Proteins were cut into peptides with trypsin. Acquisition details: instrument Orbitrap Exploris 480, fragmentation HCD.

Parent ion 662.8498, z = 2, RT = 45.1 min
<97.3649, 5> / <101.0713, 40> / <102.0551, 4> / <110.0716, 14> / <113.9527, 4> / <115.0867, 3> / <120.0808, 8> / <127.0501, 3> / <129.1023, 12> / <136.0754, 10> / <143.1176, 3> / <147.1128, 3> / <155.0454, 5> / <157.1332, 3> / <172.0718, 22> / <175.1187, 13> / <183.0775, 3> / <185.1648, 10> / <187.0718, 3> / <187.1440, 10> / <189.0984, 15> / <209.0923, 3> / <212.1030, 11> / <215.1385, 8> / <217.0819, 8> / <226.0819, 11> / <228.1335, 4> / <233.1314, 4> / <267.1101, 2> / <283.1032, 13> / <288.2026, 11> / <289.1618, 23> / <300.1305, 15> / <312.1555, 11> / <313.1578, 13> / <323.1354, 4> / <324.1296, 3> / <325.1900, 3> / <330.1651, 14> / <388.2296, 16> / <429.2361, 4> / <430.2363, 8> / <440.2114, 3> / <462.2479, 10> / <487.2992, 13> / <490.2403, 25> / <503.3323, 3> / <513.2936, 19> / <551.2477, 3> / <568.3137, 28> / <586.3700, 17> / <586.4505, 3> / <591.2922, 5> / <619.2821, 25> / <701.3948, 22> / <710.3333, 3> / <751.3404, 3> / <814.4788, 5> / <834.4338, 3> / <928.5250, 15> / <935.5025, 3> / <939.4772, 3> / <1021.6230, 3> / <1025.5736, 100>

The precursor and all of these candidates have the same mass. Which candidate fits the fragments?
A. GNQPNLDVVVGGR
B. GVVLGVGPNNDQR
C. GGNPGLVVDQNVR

A, i.e. GNQPNLDVVVGGR. Match counts for b and y ions: 12 for A, 1 for B and 2 for C.

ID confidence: confident, 99%
Assigned peaks: imm. Q = 101.0713, b2-NH3 = 155.0454, b2 = 172.0718, y1 = 175.1187, internal PN = 212.1030, internal NL = 228.1335, b3-NH3 = 283.1032, y3 = 289.1618, b3 = 300.1305, internal PNL = 325.1900, y4 = 388.2296, internal PNLD = 440.2114, y5 = 487.2992, y10(2+) = 513.2936, y11-H2O(2+) = 568.3137, y6 = 586.3700, y7 = 701.3948, y8 = 814.4788, y9 = 928.5250, y10 = 1025.5736